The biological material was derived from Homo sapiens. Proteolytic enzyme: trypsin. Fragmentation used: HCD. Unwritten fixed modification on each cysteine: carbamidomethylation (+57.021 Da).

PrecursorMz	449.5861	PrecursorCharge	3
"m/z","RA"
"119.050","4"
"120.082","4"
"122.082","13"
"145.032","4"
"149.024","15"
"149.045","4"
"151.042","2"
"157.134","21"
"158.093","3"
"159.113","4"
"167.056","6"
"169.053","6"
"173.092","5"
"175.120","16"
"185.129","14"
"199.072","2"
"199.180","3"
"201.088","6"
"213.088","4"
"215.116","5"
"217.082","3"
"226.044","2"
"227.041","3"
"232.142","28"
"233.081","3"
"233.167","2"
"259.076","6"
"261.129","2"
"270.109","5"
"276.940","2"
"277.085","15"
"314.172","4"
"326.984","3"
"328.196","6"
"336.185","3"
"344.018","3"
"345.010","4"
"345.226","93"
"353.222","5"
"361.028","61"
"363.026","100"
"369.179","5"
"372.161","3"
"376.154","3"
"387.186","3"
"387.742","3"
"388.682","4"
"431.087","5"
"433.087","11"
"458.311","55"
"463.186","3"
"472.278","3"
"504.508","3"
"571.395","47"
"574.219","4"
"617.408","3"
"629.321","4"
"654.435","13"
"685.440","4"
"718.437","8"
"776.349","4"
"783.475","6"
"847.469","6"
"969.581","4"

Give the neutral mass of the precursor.
With 1.00728 as the proton mass, (m/z − 1.00728) × 3 = 1345.736 Da.

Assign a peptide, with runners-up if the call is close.
* IAESVEM(+15.99)LILGR	very strong, 99%

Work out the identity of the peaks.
{"157.134": "a2", "158.093": "y1-NH3", "173.092": "int AE-CO", "175.120": "y1", "185.129": "b2", "199.072": "int ES-H2O", "201.088": "int AE", "215.116": "y2-NH3", "217.082": "int ES", "232.142": "y2", "259.076": "int EM(+15.99)-H2O", "261.129": "int M(+15.99)L", "277.085": "int EM(+15.99)", "314.172": "b3", "328.196": "y3-NH3", "345.226": "y3", "376.154": "int VEM(+15.99)", "458.311": "y4", "463.186": "int SVEM(+15.99)", "571.395": "y5", "629.321": "b6", "654.435": "y6-CH4SO", "718.437": "y6", "776.349": "b7", "783.475": "y7-CH4SO", "847.469": "y7", "969.581": "y9-CH4SO"}

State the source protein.
Solute carrier family 2, facilitated glucose transporter member 14 (SLC2A14, Q8TDB8), residues 137 to 148.